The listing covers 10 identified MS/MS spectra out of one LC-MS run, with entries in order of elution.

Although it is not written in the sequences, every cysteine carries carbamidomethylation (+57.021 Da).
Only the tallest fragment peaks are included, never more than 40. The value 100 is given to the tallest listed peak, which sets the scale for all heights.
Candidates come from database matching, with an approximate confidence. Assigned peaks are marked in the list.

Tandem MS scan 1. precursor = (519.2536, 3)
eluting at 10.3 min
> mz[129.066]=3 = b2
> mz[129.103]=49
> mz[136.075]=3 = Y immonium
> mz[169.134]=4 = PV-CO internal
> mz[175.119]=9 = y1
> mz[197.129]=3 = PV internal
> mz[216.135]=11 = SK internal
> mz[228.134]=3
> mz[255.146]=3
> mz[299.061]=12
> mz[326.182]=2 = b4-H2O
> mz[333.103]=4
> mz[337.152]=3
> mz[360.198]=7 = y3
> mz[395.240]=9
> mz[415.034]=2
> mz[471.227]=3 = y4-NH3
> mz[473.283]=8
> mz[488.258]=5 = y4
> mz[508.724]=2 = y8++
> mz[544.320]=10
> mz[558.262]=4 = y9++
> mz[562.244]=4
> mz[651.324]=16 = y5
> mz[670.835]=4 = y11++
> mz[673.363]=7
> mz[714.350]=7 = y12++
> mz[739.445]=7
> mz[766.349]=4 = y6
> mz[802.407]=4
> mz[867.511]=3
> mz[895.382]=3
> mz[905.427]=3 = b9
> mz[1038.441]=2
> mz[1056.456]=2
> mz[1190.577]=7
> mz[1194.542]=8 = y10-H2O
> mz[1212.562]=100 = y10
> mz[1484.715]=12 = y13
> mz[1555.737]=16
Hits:
  AGSKPVVEDYQGQR and a sodium ion in place of a proton (+21.982 Da), position not fixed by the fragments 90%

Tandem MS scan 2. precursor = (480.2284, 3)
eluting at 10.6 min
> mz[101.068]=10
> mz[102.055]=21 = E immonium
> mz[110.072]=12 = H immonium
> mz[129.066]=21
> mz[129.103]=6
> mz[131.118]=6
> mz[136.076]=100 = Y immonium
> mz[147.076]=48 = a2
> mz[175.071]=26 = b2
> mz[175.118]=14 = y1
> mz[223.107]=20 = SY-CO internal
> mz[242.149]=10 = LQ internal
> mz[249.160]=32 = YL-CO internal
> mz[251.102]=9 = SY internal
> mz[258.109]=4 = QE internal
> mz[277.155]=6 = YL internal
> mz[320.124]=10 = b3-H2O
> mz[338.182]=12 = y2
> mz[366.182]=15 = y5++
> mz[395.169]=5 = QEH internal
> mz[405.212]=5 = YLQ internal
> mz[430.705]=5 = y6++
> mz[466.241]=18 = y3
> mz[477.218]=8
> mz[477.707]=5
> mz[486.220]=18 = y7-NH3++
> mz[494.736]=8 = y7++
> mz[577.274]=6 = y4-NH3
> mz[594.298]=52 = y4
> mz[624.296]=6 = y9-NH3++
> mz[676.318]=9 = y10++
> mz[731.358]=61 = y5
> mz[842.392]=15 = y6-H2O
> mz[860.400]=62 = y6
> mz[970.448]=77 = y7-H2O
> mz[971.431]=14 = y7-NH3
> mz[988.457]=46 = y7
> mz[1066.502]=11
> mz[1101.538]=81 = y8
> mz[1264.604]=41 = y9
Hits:
  SSYLQEHQQYR 99%

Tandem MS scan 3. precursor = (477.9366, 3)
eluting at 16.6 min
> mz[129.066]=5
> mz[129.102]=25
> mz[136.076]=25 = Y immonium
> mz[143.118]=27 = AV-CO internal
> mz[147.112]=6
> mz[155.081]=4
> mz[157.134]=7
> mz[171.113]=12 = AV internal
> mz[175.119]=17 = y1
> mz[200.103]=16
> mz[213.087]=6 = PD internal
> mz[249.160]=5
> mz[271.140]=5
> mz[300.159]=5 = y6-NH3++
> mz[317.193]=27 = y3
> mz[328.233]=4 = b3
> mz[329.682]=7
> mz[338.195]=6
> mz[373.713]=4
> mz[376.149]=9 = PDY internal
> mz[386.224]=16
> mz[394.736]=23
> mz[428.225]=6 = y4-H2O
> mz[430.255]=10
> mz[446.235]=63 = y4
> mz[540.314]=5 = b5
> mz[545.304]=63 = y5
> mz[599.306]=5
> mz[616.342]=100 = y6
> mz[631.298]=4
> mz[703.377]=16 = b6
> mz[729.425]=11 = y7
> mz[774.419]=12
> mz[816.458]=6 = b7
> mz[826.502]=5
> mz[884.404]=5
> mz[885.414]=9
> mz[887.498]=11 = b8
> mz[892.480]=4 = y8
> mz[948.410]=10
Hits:
  KAKPDYLAVEAAR 99%

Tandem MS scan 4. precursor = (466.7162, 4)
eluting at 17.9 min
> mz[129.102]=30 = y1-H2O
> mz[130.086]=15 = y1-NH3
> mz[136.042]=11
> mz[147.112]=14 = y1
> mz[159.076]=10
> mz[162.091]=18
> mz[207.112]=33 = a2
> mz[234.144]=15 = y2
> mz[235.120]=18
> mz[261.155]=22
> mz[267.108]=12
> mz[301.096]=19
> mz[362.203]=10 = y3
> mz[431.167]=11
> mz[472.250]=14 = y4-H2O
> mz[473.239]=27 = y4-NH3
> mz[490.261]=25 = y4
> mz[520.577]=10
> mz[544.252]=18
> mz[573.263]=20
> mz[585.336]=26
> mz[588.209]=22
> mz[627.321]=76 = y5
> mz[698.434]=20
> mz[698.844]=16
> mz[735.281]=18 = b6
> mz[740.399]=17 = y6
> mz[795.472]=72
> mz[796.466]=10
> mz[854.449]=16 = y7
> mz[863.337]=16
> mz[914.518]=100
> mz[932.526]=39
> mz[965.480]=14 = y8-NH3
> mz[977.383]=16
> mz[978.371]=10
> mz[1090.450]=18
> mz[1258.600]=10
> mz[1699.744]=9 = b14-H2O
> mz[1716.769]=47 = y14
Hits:
  FSAM[Dioxidation]HEFQNLHQQSK 85%
  other 15%

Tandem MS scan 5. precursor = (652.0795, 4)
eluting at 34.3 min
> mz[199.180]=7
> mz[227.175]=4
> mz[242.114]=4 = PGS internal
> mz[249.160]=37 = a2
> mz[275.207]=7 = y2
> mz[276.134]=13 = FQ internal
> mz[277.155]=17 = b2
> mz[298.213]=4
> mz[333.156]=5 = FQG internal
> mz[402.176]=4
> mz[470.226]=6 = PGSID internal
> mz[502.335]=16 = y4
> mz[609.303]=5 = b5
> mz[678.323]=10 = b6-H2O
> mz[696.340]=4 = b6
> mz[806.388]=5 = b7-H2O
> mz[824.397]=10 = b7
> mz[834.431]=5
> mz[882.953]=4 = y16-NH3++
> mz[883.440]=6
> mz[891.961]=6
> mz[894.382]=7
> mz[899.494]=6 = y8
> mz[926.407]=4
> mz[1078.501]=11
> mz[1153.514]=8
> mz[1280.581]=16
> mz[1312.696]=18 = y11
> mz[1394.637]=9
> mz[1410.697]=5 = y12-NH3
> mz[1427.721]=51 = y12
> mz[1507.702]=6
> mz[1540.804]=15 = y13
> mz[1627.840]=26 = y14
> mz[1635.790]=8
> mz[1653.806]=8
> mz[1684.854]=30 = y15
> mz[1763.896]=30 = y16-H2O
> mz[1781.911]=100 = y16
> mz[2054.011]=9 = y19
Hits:
  YIFQGSQPGSIDQERPQGN[Deamidated]NIKK 85%
  YIFQGSQPGSIDQERPQ[Deamidated]GNNIKK 10%

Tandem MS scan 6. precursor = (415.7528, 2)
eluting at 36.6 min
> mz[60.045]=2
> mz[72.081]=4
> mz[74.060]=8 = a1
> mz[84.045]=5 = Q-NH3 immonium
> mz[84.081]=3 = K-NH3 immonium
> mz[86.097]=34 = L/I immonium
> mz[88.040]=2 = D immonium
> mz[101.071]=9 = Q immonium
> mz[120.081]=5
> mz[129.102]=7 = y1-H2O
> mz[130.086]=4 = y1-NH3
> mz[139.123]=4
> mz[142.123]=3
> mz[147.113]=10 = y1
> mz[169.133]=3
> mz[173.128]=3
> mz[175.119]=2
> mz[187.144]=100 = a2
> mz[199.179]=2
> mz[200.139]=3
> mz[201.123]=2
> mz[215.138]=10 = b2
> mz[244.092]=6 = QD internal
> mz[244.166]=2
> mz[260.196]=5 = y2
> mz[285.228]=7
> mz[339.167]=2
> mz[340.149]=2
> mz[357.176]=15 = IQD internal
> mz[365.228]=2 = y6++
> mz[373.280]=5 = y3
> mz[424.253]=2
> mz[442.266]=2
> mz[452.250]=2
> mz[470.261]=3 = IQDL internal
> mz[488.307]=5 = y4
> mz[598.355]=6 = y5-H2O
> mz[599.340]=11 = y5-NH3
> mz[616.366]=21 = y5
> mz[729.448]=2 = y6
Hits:
  TIQDLIK 90%
  TIQDLLK 10%

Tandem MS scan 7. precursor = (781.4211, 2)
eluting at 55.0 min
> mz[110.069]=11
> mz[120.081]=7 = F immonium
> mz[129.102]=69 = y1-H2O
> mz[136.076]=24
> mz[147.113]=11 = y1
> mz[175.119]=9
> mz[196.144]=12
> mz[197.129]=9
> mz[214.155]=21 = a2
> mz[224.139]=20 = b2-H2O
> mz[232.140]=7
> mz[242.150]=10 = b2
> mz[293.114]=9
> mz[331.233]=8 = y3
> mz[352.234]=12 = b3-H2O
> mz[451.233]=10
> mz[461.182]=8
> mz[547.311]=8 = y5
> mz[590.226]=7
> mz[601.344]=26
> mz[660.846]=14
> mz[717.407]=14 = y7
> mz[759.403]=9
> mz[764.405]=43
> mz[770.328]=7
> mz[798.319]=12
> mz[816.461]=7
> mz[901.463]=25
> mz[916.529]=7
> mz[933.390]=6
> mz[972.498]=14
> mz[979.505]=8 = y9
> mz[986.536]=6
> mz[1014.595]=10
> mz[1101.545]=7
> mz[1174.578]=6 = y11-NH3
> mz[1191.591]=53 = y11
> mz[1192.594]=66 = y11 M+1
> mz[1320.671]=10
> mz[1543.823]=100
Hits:
  QLKPDFDAVTDALK isolated at M+1 99%

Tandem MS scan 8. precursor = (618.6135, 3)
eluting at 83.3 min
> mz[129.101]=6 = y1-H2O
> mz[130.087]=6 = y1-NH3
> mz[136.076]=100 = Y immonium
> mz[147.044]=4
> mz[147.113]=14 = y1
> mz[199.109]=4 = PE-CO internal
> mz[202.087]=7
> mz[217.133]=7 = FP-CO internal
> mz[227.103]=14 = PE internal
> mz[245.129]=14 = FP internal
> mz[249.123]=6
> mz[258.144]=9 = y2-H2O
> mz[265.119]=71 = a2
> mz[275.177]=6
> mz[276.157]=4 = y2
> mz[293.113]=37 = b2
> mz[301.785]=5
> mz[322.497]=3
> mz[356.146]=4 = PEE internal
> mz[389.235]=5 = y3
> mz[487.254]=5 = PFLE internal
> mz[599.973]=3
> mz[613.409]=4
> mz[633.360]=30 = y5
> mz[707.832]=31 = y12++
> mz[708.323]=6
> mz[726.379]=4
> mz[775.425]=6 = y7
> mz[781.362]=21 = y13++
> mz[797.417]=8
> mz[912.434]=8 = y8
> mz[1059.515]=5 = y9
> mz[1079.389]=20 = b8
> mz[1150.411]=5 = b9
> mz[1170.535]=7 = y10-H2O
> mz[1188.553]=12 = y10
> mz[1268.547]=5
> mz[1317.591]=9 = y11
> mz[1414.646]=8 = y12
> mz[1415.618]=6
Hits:
  YEFPEEFDAAPFLEK with a sodium ion in place of a proton (+21.982 Da) (unlocalised) 90%

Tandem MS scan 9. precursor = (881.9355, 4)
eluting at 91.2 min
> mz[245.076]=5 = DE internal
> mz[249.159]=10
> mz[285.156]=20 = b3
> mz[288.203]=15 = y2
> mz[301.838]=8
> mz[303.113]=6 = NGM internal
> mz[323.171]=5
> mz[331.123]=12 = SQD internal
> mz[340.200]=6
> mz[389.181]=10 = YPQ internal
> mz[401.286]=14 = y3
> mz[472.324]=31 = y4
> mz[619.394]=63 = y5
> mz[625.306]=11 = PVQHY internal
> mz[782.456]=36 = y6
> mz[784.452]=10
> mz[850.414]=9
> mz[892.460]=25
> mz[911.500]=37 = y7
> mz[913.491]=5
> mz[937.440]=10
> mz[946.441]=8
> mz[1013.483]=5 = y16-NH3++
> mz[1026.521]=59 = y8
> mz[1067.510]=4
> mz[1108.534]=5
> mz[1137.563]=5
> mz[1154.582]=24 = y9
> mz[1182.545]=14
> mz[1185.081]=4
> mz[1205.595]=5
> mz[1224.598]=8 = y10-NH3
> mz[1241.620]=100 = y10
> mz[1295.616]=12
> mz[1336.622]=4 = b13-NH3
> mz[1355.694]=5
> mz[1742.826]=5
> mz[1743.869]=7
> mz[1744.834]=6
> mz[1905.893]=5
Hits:
  INGMYGSLSFSPVQHYPQYISQDEYFALLR isolated at M+1 85%
  other 15%

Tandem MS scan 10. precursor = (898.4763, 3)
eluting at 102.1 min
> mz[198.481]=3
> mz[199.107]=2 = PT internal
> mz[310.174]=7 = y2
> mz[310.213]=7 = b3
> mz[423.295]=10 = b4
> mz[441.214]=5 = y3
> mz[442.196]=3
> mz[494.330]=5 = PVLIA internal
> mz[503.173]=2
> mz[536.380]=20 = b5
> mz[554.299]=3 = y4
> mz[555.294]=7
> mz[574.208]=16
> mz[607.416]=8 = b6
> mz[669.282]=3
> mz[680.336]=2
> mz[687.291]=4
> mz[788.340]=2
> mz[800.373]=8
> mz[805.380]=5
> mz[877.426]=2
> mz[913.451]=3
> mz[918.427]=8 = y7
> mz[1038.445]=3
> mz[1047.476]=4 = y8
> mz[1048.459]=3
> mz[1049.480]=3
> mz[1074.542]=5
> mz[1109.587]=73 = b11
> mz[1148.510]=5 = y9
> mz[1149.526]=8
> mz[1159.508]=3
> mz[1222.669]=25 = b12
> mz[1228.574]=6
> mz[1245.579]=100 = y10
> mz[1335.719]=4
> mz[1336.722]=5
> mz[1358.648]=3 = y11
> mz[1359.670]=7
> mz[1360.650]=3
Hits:
  IPVLIAN[Deamidated]GSQDLLLPTENSYLMYK 90%

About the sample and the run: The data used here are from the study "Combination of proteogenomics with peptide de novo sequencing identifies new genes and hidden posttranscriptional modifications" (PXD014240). The sample under study is from Sordaria macrospora. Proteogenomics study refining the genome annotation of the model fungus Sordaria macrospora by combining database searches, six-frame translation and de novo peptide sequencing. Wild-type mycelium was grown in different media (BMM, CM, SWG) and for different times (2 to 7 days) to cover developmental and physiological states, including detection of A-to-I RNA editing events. Experimental condition: strain: R19027 (wild type); genotype: wild type; genome: PRJNA391581; material: mycelium; time: 7 days; medium: BMM liquid medium; method: trypsin digestion, pH 8. The proteins had been digested by trypsin.